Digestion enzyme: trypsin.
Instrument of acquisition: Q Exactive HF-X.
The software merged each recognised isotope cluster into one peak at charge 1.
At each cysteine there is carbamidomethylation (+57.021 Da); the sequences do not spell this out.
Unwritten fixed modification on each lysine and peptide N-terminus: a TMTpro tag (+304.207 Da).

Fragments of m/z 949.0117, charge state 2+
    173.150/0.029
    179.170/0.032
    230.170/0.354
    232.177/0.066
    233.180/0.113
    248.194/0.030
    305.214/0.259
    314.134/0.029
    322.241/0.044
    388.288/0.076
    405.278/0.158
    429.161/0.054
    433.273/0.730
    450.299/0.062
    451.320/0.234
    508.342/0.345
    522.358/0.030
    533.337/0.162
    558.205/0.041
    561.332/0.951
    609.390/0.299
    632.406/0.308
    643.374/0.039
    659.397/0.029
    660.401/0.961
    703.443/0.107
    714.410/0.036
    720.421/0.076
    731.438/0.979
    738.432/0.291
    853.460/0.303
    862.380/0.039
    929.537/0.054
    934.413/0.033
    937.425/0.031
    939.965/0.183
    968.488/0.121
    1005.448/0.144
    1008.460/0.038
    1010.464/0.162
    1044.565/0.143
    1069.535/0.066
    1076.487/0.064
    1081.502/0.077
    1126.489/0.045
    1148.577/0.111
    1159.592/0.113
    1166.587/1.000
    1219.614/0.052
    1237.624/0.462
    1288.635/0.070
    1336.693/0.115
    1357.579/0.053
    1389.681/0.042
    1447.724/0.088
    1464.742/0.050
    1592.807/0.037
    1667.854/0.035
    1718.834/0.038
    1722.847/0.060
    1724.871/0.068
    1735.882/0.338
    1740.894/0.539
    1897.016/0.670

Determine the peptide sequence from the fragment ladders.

The precursor, m/z 949.0117 with charge state 2+, has neutral mass 1896.009 Da.

Starting from water plus a proton (19.018), the y series reads from the C-terminus:
y1 451.320: +432.302 = K(+304.21)
y2 508.342: +57.022 = G
y3 609.390: +101.048 = T
y4 738.432: +129.042 = E
y5 853.460: +115.028 = D
y6 968.488: +115.028 = D
y7 1069.535: +101.047 = T
y8 1166.587: +97.052 = P
y9 1237.624: +71.037 = A
y10 1336.693: +99.069 = V
y11 1464.742: +128.049 = Q
Last y ion to MH+: 432.27 = Q with the terminal +304.21

b ions in order from the N-terminus, measured from a proton (1.007):
b1 433.273: +432.266 = Q with the terminal +304.21
b2 561.332: +128.059 = Q
b3 660.401: +99.069 = V
b4 731.438: +71.037 = A
b6 929.537: +198.099 = possibly P + T
b7 1044.565: +115.028 = D
b8 1159.592: +115.027 = D
b9 1288.635: +129.043 = E
b10 1389.681: +101.046 = T
Step from the last b ion to MH+ less water: 489.32 = possibly G + K(+304.21)

matched_peptide = QQVAPTDDETGK; calculated_mass = 1896.009 Da.

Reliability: 0.99
Interpreted peaks: 305.214 intact tag, 314.134 PTD internal, 405.278 a1, 429.161 PTDD internal, 433.273 b1, 451.320 y1, 508.342 y2, 533.337 a2, 558.205 PTDDE internal, 561.332 b2, 609.390 y3, 632.406 a3, 643.374 b3-NH3, 660.401 b3, 703.443 a4, 714.410 b4-NH3, 720.421 y4-H2O, 731.438 b4, 738.432 y4, 853.460 y5, 929.537 b6, 968.488 y6, 1044.565 b7, 1069.535 y7, 1148.577 y8-H2O, 1159.592 b8, 1166.587 y8, 1219.614 y9-H2O, 1237.624 y9, 1288.635 b9, 1336.693 y10, 1389.681 b10, 1447.724 y11-NH3, 1464.742 y11, 1897.016 p